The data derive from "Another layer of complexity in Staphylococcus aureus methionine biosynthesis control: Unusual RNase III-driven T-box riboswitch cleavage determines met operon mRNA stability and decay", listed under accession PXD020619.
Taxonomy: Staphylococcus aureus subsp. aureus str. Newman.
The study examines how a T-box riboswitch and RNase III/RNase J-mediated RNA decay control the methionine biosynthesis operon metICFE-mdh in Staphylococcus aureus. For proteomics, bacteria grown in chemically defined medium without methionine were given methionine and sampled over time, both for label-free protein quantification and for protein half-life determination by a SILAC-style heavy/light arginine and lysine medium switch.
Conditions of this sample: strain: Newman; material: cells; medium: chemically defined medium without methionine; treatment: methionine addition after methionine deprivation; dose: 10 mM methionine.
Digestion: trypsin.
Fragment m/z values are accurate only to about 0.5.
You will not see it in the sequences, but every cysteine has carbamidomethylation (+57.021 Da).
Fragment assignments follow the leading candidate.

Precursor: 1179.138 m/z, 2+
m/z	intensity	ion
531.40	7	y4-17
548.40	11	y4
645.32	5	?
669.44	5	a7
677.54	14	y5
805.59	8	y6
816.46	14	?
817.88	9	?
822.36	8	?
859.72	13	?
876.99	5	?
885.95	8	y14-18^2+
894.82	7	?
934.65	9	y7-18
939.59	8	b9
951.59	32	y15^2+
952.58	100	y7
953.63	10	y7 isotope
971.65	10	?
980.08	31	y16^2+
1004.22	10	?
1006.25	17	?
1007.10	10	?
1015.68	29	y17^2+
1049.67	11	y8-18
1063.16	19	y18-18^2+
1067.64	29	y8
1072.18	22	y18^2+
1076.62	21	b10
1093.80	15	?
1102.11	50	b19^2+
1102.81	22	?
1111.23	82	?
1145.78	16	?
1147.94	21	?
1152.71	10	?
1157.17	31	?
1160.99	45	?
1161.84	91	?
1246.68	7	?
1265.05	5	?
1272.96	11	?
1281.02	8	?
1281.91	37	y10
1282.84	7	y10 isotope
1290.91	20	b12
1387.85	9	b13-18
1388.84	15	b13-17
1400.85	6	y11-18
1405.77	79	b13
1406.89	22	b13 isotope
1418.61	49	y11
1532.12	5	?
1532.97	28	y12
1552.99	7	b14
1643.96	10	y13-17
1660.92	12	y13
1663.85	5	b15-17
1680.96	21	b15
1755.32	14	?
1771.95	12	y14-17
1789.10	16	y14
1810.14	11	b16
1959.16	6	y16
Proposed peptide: TLLAGLQQNHTLDFQEQVR[+10.0083]K[+8.0142] (0.99)
Molecular formula: C90[13C]12H167N25[15N]6O32
Calculated monoisotopic mass: 2356.2618 Da
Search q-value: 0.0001
Protein's organism: Staphylococcus aureus
Order taken from the database: T1-L2, T11-L12, Q17-R19